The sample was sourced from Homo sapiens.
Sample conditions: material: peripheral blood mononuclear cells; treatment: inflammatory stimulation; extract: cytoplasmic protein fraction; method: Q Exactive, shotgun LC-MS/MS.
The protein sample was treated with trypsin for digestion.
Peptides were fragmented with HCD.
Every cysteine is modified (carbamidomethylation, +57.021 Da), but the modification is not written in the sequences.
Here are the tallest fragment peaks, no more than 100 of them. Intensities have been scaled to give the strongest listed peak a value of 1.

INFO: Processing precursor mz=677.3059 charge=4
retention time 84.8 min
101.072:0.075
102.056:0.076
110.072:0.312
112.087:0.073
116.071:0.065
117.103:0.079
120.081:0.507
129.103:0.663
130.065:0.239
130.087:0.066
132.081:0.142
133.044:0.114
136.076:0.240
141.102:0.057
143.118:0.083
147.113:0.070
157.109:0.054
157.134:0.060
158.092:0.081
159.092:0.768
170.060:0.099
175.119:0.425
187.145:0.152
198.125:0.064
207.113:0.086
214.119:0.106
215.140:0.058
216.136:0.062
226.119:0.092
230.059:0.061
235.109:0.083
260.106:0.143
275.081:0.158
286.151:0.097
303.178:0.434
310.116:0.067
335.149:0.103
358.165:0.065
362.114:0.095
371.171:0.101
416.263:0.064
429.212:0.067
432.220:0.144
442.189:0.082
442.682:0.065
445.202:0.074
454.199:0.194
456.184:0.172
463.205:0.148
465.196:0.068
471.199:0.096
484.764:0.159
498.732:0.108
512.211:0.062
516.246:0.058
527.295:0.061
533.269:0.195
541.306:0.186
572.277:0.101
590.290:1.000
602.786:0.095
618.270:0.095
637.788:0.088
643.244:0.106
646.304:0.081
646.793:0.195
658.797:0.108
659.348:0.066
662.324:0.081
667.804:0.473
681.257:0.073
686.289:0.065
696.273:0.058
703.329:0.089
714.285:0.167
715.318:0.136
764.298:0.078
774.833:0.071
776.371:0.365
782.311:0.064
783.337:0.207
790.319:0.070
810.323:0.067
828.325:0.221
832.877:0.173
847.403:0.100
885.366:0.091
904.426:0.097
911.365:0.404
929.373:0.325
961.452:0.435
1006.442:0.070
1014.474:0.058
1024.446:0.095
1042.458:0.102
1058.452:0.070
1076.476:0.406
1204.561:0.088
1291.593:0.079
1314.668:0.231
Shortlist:
1) FN[Deamidated]AHGDANTIVCNSKDGGAWGTEQR (confidence 99%)
Elemental formula: C112H168N36O41S; Monoisotopic mass: 2705.1888 Da; Mass error: +2.1 ppm
Peak labels: y5 = 590.290; immonium W = 159.092; immonium F = 120.081; y9 = 961.452; y2 = 303.178; y1 = 175.119; y10 = 1076.476; b9-H2O = 911.365; y6 = 776.371; b9 = 929.373; immonium H = 110.072; b8 = 828.325; y14²⁺ = 783.337; y4 = 533.269; y15²⁺ = 832.877; b9-H2O²⁺ = 456.184; b7 = 714.285; internal CN = 275.081; internal TI-CO = 187.145; y3 = 432.220; internal VC = 260.106; immonium C(cam) = 133.044; b6 = 643.244; b10 = 1042.458; y5-H2O = 572.277; y7 = 847.403; y8 = 904.426; y2-NH3 = 286.151; b4 = 471.199; y11²⁺ = 602.786; internal CNS = 362.114; b10-H2O = 1024.446; y13²⁺ = 703.329; y11 = 1204.561; y12-NH3²⁺ = 637.788; a2 = 235.109; y12²⁺ = 646.304; y1-NH3 = 158.092; y12 = 1291.593; immonium E = 102.056; immonium Q = 101.072; internal NSKD = 445.202; immonium R-NH3 = 112.087; y14-NH3²⁺ = 774.833; y10-H2O = 1058.452; b9²⁺ = 465.196; b8-H2O = 810.323; internal HGD = 310.116; a7 = 686.289; internal SK-H2O = 198.125; internal SK = 216.136; y4-NH3 = 516.246; b7-H2O = 696.273; internal TI = 215.140; y1-H2O = 157.109